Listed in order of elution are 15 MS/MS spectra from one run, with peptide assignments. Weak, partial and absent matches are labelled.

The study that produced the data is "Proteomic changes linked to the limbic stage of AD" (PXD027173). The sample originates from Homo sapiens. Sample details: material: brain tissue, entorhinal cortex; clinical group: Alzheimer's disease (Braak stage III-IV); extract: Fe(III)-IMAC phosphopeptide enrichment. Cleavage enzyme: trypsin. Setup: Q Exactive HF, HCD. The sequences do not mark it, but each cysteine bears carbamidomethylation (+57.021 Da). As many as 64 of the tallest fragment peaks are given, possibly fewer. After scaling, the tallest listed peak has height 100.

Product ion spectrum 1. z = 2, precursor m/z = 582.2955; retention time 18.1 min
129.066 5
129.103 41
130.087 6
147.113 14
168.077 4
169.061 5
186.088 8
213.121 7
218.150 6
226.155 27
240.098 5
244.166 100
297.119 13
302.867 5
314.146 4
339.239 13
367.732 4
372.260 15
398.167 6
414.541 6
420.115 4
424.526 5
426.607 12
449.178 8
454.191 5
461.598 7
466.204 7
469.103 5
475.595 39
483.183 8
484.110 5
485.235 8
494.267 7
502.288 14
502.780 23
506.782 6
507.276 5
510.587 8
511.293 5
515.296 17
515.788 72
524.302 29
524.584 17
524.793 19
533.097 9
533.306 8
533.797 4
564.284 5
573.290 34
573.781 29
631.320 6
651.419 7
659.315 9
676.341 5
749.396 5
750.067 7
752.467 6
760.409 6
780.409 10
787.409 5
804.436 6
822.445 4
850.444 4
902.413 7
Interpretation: QGQTS(ph)PIKPK
P(correct): 99%
PTMs: phosphorylation on S5
Formula: C47H83N14O18P
Mass error: +1.5 ppm
Protein match: Protein TANC2 (TANC2, Q9HCD6)
Protein's organism: Homo sapiens
Marked peaks:
129.103  y1-H2O
130.087  y1-NH3
147.113  y1
168.077  b2-H2O
169.061  b2-NH3
186.088  b2
226.155  y2-H2O
244.166  y2
297.119  b3-NH3
314.146  b3
339.239  int(PIK)
372.260  y3
398.167  b4-NH3
533.306  parent-H3PO4 2+
573.290  parent-H2O 2+
573.781  parent-NH3 2+
651.419  y6-H3PO4
749.396  y6
752.467  y7-H3PO4
822.445  b8-H3PO4
850.444  y7
902.413  b8-H2O

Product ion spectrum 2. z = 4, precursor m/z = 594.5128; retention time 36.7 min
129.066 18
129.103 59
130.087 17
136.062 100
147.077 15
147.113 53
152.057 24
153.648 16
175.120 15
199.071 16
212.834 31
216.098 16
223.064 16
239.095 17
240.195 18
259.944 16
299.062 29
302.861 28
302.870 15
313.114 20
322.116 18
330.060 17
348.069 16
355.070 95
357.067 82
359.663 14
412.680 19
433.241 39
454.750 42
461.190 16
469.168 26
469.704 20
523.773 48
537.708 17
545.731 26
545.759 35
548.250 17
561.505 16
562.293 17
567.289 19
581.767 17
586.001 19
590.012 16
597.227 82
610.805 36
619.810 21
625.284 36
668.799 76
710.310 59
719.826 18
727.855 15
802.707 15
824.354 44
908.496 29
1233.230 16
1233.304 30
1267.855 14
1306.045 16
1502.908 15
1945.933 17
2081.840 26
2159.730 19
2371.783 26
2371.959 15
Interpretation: DSHEQLNNTSSSS(ph)PQHLSAQK
P(correct): 70%
Runners-up: DSHEQLNNTSSS(ph)SPQHLSAQK (confidence 25%)
Same sequence; the site is what is uncertain.
Protein match: Potassium voltage-gated channel subfamily B member 2 (KCNB2, Q92953)
Protein's organism: Homo sapiens
Marked peaks (best match):
129.103  y1-H2O
130.087  y1-NH3
147.113  y1
322.116  b3-H2O
412.680  b7 2+
433.241  y4
454.750  y8 2+
461.190  b8-NH3 2+
469.168  b4
469.704  b8 2+
581.767  y10 2+
590.012  parent-H2O 4+
597.227  b5
619.810  y12-H3PO4 2+
625.284  y11 2+
668.799  y12 2+
710.310  b6
824.354  b7
908.496  y8

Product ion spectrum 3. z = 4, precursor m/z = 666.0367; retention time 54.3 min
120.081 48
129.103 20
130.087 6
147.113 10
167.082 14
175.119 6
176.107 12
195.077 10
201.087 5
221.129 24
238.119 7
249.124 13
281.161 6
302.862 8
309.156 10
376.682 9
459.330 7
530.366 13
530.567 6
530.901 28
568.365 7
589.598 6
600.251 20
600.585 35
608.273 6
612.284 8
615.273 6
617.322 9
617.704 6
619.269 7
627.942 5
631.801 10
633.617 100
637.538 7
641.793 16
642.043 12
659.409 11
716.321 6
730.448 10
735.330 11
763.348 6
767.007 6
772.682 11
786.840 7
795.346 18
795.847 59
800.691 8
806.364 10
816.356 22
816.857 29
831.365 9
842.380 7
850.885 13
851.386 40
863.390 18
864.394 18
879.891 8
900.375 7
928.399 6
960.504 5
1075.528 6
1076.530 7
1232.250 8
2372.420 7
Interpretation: FTDKDQQPS(ph)GSEGEDDDAEAALKK
P(correct): 45%
Runners-up: FTDKDQQPSGS(ph)EGEDDDAEAALKK (confidence 45%)
Same sequence; the site is what is uncertain.
Protein match: THUMP domain-containing protein 1 (THUMPD1, Q9NXG2)
Protein's organism: Homo sapiens
Marked peaks (best match):
120.081  Imm-F
129.103  y1-H2O
130.087  y1-NH3
147.113  y1
221.129  a2
249.124  b2
459.330  y4
530.366  y5
600.251  y17 3+
600.585  y17 3+ M+1
659.409  y6
730.448  y7
735.330  b6
850.885  y17-H3PO4 2+
863.390  b7
864.394  b7 M+1
960.504  y9
1075.528  y10
1076.530  y10 M+1

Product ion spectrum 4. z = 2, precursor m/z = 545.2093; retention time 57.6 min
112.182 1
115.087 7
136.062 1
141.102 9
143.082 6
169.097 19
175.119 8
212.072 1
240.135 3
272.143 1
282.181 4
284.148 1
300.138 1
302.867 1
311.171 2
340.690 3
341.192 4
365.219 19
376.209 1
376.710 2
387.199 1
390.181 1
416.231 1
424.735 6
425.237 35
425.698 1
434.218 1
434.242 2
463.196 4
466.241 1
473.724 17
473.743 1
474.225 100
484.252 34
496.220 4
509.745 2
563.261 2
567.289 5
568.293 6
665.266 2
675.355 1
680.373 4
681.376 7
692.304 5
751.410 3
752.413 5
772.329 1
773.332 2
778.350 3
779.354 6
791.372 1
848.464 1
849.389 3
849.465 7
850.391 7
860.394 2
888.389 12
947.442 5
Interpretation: MS(ph)VEEVCR
P(correct): 90%
PTMs: phosphorylation on S2
Formula: C39H69N12O18PS2
Mass error: +0.8 ppm
Protein match: Sodium/potassium-transporting ATPase subunit alpha-3 (ATP1A3, P13637)
Protein's organism: Homo sapiens
Marked peaks:
175.119  y1
300.138  b3-H3PO4
434.218  y3
496.220  parent-H3PO4 2+
563.261  y4
692.304  y5
791.372  y6
860.394  y7-H3PO4

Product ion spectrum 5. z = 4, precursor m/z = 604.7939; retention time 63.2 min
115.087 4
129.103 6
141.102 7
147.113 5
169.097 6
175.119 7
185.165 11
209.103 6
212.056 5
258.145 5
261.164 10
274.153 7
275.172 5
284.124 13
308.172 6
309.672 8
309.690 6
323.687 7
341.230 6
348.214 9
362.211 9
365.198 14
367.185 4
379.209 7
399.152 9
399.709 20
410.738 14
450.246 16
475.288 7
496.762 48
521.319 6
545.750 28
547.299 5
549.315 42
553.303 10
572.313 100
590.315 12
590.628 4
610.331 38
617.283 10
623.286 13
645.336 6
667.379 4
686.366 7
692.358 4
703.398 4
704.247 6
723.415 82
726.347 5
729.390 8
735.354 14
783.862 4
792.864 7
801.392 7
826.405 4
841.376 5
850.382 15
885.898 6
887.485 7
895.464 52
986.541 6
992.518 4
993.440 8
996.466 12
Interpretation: LQHAVPADDGTTRS(ph)PSIDSIQK
P(correct): 75%
Runners-up: LQHAVPADDGTT(ph)RSPSIDSIQK (confidence 10%); LQHAVPADDGT(ph)TRSPSIDSIQK (confidence 10%)
Same sequence; the site is what is uncertain.
Protein match: Plakophilin-4 (PKP4, Q99569)
Protein's organism: Homo sapiens
Marked peaks (best match):
129.103  y1-H2O
147.113  y1
258.145  y2-NH3
275.172  y2
284.124  int(PAD)
308.172  int(HAV)
323.687  b6 2+
379.209  b3
399.152  int(PADD)
450.246  b4
475.288  y4
521.319  a5
549.315  b5
590.315  y5
623.286  y17 3+
686.366  y6-NH3
703.398  y6
726.347  y13-H2O 2+
735.354  y13 2+
783.862  y14-H2O 2+
792.864  y14 2+
801.392  y15-H3PO4 2+
841.376  y15-H2O 2+
850.382  y15 2+
885.898  y16 2+
887.485  y8

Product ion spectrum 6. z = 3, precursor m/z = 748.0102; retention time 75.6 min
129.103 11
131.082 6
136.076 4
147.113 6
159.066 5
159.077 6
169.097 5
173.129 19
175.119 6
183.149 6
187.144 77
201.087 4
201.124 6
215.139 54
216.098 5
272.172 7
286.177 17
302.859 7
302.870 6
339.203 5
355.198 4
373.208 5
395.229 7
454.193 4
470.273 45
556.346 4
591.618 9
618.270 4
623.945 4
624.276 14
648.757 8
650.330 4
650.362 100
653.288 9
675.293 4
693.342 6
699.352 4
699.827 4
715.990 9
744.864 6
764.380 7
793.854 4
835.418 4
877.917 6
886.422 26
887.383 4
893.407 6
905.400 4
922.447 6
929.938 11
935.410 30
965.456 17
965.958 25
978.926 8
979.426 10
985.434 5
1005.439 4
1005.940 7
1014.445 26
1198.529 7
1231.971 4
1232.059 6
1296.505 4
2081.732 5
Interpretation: TLASPADTAGFLHS(ph)SRDSGGSK
P(correct): 15%
Runners-up: TLASPADTAGFLHSS(ph)RDSGGSK (confidence 15%); TLASPADTAGFLHSSRDS(ph)GGSK (confidence 15%); TLASPADTAGFLHSSRDSGGS(ph)K (confidence 10%)
Same sequence; the site is what is uncertain.
Marked peaks (best match):
129.103  y1-H2O
131.082  int(AS-CO)
147.113  y1
159.077  int(AS)
169.097  int(PA)
187.144  a2
215.139  b2
286.177  b3
355.198  b4-H2O
373.208  b4
744.864  y15-H3PO4 2+
793.854  y15 2+
886.422  y18-H3PO4 2+
929.938  y19-H3PO4 2+
935.410  y18 2+
965.456  y20-H3PO4 2+
965.958  y20-H3PO4 2+ M+1
978.926  y19 2+
979.426  y19 2+ M+1
1005.439  y20-H2O 2+
1005.940  y20-NH3 2+
1014.445  y20 2+

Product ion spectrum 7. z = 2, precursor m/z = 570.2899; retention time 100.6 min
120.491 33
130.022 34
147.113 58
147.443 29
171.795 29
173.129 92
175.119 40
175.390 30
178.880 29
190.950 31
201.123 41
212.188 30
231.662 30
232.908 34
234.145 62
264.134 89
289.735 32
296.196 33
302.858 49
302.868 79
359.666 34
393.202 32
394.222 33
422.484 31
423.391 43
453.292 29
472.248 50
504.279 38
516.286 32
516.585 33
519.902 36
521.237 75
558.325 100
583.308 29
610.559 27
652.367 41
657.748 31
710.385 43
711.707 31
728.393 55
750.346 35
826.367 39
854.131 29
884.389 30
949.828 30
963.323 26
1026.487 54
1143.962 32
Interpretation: LSLTS(ph)PLNSK
P(correct): 80%
Runners-up: LSLT(ph)SPLNSK (confidence 20%)
Same sequence; the site is what is uncertain.
Protein match: Ras-specific guanine nucleotide-releasing factor 2 (RASGRF2, O14827)
Protein's organism: Homo sapiens
Marked peaks (best match):
147.113  y1
173.129  a2
201.123  b2
234.145  y2
296.196  b3-H2O
558.325  y5
728.393  y7-H3PO4
826.367  y7
1026.487  y9

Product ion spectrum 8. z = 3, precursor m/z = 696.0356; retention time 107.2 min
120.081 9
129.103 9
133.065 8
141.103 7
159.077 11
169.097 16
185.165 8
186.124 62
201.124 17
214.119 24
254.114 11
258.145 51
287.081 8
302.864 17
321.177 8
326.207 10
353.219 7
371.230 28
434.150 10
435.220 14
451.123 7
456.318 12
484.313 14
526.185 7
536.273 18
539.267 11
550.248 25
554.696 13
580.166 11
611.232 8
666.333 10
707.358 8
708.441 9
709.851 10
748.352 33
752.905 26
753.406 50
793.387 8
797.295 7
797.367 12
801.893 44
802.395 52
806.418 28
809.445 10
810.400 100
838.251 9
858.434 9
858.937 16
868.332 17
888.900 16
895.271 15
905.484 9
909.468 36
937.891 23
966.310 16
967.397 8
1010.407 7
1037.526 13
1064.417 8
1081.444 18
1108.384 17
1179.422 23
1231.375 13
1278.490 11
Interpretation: TGVLLPSSPEAEVPGKLS(ph)PK
P(correct): 90%
PTMs: phosphorylation on S18
Formula: C90H153N22O32P
Mass error: +4.3 ppm
Protein match: NUAK family SNF1-like kinase 1 (NUAK1, O60285)
Protein's organism: Homo sapiens
Marked peaks:
129.103  y1-H2O
159.077  b2
254.114  y4-NH3 2+
258.145  b3
353.219  b4-H2O
371.230  b4
456.318  a5
484.313  b5
666.333  y12 2+
708.441  y7-H3PO4
709.851  y13 2+
752.905  y15-H3PO4 2+
793.387  y15-NH3 2+
801.893  y15 2+
802.395  y15 2+ M+1
806.418  y7
809.445  y16-H3PO4 2+
858.434  y16 2+
858.937  y16 2+ M+1
905.484  y8

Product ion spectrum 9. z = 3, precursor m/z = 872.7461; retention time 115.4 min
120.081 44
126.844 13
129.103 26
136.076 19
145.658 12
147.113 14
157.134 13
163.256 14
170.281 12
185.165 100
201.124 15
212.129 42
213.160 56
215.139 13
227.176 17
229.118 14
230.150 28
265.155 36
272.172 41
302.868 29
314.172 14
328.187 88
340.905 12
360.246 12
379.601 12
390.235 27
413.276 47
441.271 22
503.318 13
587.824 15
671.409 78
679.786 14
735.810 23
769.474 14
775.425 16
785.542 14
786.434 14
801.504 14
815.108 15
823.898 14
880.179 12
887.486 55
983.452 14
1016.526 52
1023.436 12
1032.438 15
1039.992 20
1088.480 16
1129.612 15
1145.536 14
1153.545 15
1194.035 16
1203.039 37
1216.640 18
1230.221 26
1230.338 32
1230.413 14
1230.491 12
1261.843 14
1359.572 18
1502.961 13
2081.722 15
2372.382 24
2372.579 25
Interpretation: LVDIICDKM(ox)S(ph)ESLETDPAITAAK
P(correct): 95%
PTMs: oxidation on M9 and phosphorylation on S10
Formula: C107H183N26O43PS2
Mass error: +2.0 ppm
Protein match: Ras-related protein Rab-3C (RAB3C, Q96E17)
Protein's organism: Homo sapiens
Marked peaks:
129.103  y1-H2O
147.113  y1
185.165  a2
201.124  y2-NH3
213.160  b2
215.139  int(IT)
227.176  int(II)
229.118  int(DI)
328.187  b3
390.235  y4
413.276  a4
441.271  b4
503.318  y5
671.409  y7
786.434  y8
887.486  y9
1016.526  y10
1088.480  y19 2+
1129.612  y11
1153.545  y21-H3PO4 2+
1216.640  y12

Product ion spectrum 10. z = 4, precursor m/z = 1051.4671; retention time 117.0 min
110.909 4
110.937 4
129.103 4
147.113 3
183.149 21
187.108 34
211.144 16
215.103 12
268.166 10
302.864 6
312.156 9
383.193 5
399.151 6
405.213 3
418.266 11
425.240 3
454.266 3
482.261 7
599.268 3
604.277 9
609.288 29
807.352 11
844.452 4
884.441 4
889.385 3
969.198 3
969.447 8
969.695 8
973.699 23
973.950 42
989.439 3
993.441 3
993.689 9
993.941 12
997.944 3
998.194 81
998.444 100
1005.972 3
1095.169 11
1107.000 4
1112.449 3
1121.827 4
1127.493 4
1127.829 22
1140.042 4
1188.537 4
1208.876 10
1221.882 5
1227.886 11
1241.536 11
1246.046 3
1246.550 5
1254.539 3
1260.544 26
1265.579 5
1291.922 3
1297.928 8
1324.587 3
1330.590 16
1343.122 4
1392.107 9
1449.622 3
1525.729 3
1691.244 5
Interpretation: DVPLGPEDPKEEDGSFDYSDEDNKPLQGSQTS(ph)LDGTIK
P(correct): 50%
Runners-up: DVPLGPEDPKEEDGSFDYSDEDNKPLQGS(ph)QTSLDGTIK (confidence 20%); DVPLGPEDPKEEDGSFDYSDEDNKPLQGSQT(ph)SLDGTIK (confidence 20%)
Same sequence; the site is what is uncertain.
Protein match: Neurofascin (NFASC, O94856)
Protein's organism: Homo sapiens
Marked peaks (best match):
129.103  y1-H2O
147.113  y1
187.108  a2
215.103  b2
312.156  b3
418.266  y4
425.240  b4
454.266  a5
482.261  b5
997.944  y36 4+
1005.972  y18 2+
1107.000  y20 2+
1127.493  y30 3+
1188.537  y21 2+
1246.046  y22 2+
1246.550  y22 2+ M+1

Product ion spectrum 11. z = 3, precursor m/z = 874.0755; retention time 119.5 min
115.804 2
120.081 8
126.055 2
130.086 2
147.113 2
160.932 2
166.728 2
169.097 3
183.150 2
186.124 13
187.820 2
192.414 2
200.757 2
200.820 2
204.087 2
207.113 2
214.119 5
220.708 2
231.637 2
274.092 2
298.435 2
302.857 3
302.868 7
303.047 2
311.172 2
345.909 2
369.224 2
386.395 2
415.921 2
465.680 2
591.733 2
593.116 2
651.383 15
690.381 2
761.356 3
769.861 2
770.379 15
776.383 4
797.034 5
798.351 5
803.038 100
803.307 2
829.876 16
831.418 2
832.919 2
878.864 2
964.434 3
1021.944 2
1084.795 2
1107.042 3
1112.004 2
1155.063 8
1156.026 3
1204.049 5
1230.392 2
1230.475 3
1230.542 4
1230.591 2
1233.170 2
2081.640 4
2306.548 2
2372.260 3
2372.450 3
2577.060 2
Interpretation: NVPPGLDEYNPFSDSRT(ph)PPPGGVK
P(correct): 40%
Runners-up: NVPPGLDEYNPFSDS(ph)RTPPPGGVK (confidence 25%); NVPPGLDEYNPFS(ph)DSRTPPPGGVK (confidence 25%)
Same sequence; the site is what is uncertain.
Protein match: Secretory carrier-associated membrane protein 1 (SCAMP1, O15126)
Protein's organism: Homo sapiens
Marked peaks (best match):
120.081  Imm-F
130.086  y1-NH3
147.113  y1
186.124  a2
214.119  b2
311.172  b3
651.383  y7
761.356  y14 2+
803.038  y22 3+
964.434  y17 2+
1021.944  y18 2+
1155.063  y22-H3PO4 2+
1204.049  y22 2+

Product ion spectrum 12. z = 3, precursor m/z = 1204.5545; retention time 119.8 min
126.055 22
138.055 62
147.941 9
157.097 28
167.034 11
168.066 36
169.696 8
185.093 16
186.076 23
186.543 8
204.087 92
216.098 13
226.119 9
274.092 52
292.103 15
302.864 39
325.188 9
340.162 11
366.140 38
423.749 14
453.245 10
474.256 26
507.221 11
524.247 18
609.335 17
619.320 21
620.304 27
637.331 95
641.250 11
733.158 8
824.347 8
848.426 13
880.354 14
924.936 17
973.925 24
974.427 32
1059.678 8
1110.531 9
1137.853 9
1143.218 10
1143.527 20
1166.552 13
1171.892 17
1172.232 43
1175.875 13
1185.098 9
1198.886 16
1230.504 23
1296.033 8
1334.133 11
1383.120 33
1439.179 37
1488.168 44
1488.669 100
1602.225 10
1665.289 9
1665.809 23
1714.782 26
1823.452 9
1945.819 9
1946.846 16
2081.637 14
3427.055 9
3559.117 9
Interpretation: SPPQNIPNPYLEDTVPINVCGGHSQQQS(ph)PTEK
P(correct): 60%
Marked peaks:
157.097  a2
185.093  b2
325.188  int(NIP)
340.162  int(PQN)
453.245  int(PQNI)
474.256  y4
507.221  b5-NH3
524.247  b5
609.335  a6
619.320  b6-H2O
620.304  b6-NH3
637.331  b6
641.250  y5
848.426  b8
880.354  y7-NH3
924.936  y17-H3PO4 2+
973.925  y17 2+
974.427  y17 2+ M+1
1171.892  parent-H3PO4 3+
1172.232  parent-H3PO4 3+ M+1
1198.886  parent-NH3 3+
1439.179  y26-H3PO4 2+
1488.168  y26 2+
1488.669  y26 2+ M+1
1665.289  y30-H3PO4 2+
1665.809  b15
1946.846  y17

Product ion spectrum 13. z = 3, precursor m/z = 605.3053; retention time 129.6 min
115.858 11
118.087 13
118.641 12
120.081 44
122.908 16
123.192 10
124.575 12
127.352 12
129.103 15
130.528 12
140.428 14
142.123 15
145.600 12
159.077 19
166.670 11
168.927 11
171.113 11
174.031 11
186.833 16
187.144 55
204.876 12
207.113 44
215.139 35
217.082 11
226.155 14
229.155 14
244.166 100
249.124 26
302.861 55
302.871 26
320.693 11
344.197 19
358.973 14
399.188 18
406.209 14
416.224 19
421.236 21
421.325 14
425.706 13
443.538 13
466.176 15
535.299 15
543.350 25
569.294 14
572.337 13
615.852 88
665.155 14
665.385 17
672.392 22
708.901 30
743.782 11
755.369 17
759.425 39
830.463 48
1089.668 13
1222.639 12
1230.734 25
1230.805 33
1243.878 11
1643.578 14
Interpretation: ITFTPSS(ph)GIASEVTVPK
P(correct): 60%
Runners-up: ITFT(ph)PSSGIASEVTVPK (confidence 15%); ITFTPS(ph)SGIASEVTVPK (confidence 15%)
Same sequence; the site is what is uncertain.
Protein match: Tenascin-R (TNR, Q92752)
Protein's organism: Homo sapiens
Marked peaks (best match):
120.081  Imm-F
129.103  y1-H2O
187.144  a2
215.139  b2
226.155  y2-H2O
244.166  y2
344.197  b3-H2O
535.299  y11-H3PO4 2+
543.350  y5
672.392  y6
759.425  y7
830.463  y8

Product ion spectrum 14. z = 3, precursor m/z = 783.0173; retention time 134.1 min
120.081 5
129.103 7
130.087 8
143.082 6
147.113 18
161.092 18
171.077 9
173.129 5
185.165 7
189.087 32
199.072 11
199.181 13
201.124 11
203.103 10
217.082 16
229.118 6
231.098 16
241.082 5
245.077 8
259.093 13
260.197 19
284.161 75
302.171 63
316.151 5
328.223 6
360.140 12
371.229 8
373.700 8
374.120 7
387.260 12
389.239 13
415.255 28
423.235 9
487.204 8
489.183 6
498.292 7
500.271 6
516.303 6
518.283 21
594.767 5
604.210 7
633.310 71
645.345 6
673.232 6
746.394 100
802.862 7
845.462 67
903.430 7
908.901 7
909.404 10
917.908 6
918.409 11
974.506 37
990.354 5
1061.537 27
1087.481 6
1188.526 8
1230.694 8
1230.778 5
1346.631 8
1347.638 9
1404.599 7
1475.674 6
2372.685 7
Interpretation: TSLITEEEDS(ph)TSEVLDEELK
P(correct): 90%
Runners-up: TSLITEEEDST(ph)SEVLDEELK (confidence 10%)
Same sequence; the site is what is uncertain.
PTMs: phosphorylation on S10
Formula: C94H156N21O46P
Mass error: +2.1 ppm
Protein match: Soluble lamin-associated protein of 75 kDa (FAM169A, Q9Y6X4)
Protein's organism: Homo sapiens
Marked peaks (best match):
129.103  y1-H2O
130.087  y1-NH3
147.113  y1
161.092  a2
171.077  b2-H2O
173.129  int(SL-CO)
189.087  b2
199.072  int(SE-H2O)
201.124  int(SL)
203.103  int(TE-CO)
217.082  int(SE)
229.118  int(EV)
231.098  int(TE)
241.082  int(EE-H2O)
245.077  int(ED)
259.093  int(EE)
260.197  y2
284.161  b3-H2O
302.171  b3
316.151  int(SEV)
328.223  int(LIT)
360.140  int(TEE)
371.229  y3-H2O
373.700  y6 2+
374.120  int(EED)
387.260  a4
389.239  y3
415.255  b4
423.235  y7 2+
487.204  int(LDEE)
489.183  int(TEEE)
498.292  b5-H2O
500.271  y4-H2O
516.303  b5
518.283  y4
633.310  y5
645.345  b6
746.394  y6
802.862  y14-H3PO4 2+
845.462  y7
903.430  b8
917.908  y16-H3PO4 2+
918.409  y16-H3PO4 2+ M+1
974.506  y8
1061.537  y9
1087.481  b10-H3PO4
1188.526  b11-H3PO4
1346.631  y12-H3PO4
1347.638  y12-H3PO4 M+1
1404.599  b13-H3PO4
1475.674  y13-H3PO4

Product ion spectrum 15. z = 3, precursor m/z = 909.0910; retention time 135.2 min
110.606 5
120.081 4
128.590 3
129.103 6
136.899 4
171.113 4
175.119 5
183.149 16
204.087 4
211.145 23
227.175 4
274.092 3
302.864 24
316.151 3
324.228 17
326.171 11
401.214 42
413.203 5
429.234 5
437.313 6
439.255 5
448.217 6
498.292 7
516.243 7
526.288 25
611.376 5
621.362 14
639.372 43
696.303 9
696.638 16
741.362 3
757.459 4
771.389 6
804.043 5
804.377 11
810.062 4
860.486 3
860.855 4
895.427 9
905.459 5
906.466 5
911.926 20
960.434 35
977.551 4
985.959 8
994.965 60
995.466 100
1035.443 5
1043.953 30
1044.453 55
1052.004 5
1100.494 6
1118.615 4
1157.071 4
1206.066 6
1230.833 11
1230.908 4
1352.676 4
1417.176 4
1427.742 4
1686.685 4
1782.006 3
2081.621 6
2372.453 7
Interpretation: LSDPLLPS(ph)PEDETGSLVHLEDPER
P(correct): 90%
PTMs: phosphorylation on S8
Formula: C114H182N29O46P
Mass error: -0.7 ppm
Protein match: Protein phosphatase Slingshot homolog 1 (SSH1, Q8WYL5)
Protein's organism: Homo sapiens
Marked peaks:
175.119  y1
316.151  b3
324.228  int(PLL)
326.171  int(DPL)
401.214  y3
413.203  b4
439.255  int(DPLL)
448.217  y7 2+
498.292  a5
516.243  y4
526.288  b5
611.376  a6
621.362  b6-H2O
639.372  b6
741.362  y13 2+
804.043  y21 3+
804.377  y21 3+ M+1
895.427  y7
911.926  y16 2+
994.965  y18-H3PO4 2+
995.466  y18-H3PO4 2+ M+1
1035.443  y18-NH3 2+
1043.953  y18 2+
1044.453  y18 2+ M+1
1100.494  y19 2+
1352.676  y12